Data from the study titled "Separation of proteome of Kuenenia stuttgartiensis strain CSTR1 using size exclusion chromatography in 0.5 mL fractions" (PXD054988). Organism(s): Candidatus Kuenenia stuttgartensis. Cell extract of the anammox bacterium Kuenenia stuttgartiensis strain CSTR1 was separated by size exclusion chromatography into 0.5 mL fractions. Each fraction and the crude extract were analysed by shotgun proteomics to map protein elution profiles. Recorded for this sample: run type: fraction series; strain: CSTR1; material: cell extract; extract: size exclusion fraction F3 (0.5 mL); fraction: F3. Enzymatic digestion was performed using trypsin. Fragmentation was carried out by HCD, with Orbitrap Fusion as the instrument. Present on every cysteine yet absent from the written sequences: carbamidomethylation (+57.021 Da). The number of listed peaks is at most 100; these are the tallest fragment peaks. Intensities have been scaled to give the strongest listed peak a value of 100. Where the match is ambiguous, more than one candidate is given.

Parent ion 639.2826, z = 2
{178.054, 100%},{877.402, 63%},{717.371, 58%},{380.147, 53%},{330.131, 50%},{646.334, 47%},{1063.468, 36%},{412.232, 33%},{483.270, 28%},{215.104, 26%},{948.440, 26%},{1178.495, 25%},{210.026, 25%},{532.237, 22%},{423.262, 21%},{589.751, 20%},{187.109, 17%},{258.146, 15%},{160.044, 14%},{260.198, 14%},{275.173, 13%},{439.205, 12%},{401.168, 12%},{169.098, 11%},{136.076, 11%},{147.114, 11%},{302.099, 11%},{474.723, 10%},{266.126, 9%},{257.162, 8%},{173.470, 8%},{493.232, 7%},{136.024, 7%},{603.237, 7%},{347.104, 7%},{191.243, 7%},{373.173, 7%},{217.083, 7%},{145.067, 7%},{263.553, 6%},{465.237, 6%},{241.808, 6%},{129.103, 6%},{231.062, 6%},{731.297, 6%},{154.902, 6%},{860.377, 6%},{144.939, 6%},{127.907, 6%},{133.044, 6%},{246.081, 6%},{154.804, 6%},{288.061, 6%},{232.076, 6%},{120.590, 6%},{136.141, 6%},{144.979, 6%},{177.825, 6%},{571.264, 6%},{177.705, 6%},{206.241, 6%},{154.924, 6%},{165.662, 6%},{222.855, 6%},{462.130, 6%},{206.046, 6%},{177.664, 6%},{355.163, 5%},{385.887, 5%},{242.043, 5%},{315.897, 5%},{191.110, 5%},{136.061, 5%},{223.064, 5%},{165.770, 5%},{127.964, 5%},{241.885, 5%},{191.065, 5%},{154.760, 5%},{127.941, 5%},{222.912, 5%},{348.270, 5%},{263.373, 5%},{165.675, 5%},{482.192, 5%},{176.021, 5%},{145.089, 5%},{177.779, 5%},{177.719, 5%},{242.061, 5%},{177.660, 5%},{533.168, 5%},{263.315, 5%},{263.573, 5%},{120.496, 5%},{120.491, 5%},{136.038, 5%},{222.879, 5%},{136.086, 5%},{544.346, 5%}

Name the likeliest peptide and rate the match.
VDDACAYAHQK, very strong

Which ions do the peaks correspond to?
* 129.10 = y1-H2O
* 133.04 = Imm-C(cam)
* 136.08 = Imm-Y
* 147.11 = y1
* 187.11 = a2
* 215.10 = b2
* 231.06 = DD internal
* 232.08 = AC internal
* 257.16 = y2-H2O
* 258.15 = y2-NH3
* 266.13 = HQ internal
* 275.17 = y2
* 302.10 = DDA internal
* 330.13 = b3
* 347.10 = DAC internal
* 373.17 = a4
* 401.17 = b4
* 412.23 = y3
* 439.21 = y7 2+
* 462.13 = DDAC internal
* 474.72 = y8 2+
* 483.27 = y4
* 532.24 = y9 2+
* 589.75 = y10 2+
* 646.33 = y5
* 717.37 = y6
* 860.38 = y7-NH3
* 877.40 = y7
* 948.44 = y8
* 1063.47 = y9
* 1178.50 = y10

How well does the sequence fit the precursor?
Calc. m/z 639.2826, error 0.0 ppm.

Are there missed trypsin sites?
None.